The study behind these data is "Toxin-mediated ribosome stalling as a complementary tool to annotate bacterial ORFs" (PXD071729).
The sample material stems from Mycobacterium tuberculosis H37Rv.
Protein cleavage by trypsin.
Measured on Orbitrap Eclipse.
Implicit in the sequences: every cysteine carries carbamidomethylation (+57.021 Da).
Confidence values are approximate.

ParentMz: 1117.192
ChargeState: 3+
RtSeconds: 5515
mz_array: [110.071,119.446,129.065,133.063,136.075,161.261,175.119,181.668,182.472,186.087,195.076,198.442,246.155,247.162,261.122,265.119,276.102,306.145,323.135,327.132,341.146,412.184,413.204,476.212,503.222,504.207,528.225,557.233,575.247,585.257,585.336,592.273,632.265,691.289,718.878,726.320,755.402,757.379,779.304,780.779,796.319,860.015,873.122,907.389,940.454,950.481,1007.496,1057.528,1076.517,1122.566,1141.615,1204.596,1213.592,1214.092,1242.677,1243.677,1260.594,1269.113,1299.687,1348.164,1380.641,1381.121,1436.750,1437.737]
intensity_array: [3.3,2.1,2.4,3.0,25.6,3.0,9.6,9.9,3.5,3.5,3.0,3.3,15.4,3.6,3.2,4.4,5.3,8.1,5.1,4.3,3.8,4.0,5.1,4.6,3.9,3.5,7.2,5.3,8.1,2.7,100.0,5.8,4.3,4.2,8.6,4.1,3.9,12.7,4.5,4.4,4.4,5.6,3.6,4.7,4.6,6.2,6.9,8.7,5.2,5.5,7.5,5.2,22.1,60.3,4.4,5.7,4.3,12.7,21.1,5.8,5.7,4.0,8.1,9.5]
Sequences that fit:
- AAYTNAGM(ox)QPSEVDYVEAHGTGTLLGDPIEAR (confidence 90%)
Modified residues: oxidation on M8
Theoretical neutral mass: 3348.5568 Da
Matched intensity: 72%
Backbone bonds with an ion: 13 of 31
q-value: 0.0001
Taxon: Mycobacterium tuberculosis
Neutral mass: 3348.554 Da
Order taken from the database: A1-Y3, T4-A6, G7-M8, P10-V13, D14-A18, G22-L25, G26-D27, P28-E30
Fragment matches: 585.336 [y(5)]; 1214.092 [y(23)^2+i]; 136.075 [Imm-Y]; 1213.592 [y(23)^2]; 1299.687 [y(13)]; 246.155 [y(2)]; 757.379 [y(7)]; 1269.113 [y(24)-NH3^2]; 175.119 [y(1)]; 718.878 [y(14)^2]; 1436.750 [y(14)]; 575.247 [b(6)-NH3]; 306.145 [b(3)]; 1141.615 [y(11)]; 1007.496 [y(19)^2]; 592.273 [b(6)]; 1243.677 [y(12)+i]; 276.102 [int M(ox)Q]; 1204.596 [y(23)-H2O^2]; 413.204 [int PSEV]; 779.304 [b(8)-NH3]; 265.119 [int YT]; 1242.677 [y(12)]; 796.319 [b(8)]; 632.265 [b(7)-NH3]; 691.289 [int PSEVDY]; 503.222 [b(5)-H2O]; 504.207 [b(5)-NH3]; 186.087 [int NA]; 110.071 [Imm-H]; 129.065 [int AG]